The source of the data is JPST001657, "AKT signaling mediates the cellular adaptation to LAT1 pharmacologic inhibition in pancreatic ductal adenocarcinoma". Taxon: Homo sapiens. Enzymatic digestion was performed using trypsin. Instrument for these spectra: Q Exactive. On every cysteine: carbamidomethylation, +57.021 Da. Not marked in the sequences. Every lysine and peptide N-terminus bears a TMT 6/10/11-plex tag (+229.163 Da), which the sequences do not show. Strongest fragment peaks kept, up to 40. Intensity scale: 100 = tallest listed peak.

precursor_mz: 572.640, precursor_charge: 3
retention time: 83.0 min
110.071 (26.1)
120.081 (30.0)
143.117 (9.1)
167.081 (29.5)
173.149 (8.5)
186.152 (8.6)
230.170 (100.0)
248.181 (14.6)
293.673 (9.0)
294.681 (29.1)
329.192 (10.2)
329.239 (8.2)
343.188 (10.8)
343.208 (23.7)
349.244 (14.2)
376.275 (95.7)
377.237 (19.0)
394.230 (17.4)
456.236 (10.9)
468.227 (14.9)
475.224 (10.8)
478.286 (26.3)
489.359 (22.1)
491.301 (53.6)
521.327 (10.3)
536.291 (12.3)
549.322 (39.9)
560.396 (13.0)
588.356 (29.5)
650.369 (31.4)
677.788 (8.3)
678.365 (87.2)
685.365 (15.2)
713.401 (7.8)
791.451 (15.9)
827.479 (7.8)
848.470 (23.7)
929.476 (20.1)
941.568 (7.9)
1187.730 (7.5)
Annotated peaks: y1 +K at 376.28 | y2 +D at 491.30 | y3 +P at 588.36 | y3++ at 294.68 | b1 +F at 377.24 | b2 +T at 478.29 | b3 +A at 549.32 | b4 +E at 678.37 | b5 +L at 791.45 | b6 +G at 848.47 | y4-H3PO4++ at 329.19 | y6-H3PO4 at 827.48 | a1 at 349.24 | a3 at 521.33 | a4 at 650.37 | immonium F at 120.08 | intact tag at 230.17
Interpretation: FTAELGLS(ph)PDK - 99%
Explained intensity: 66% | From protein: Hypermethylated in cancer 1 protein (HIC1, Q14526) | Organism: Homo sapiens | Observed mass: 1714.898 Da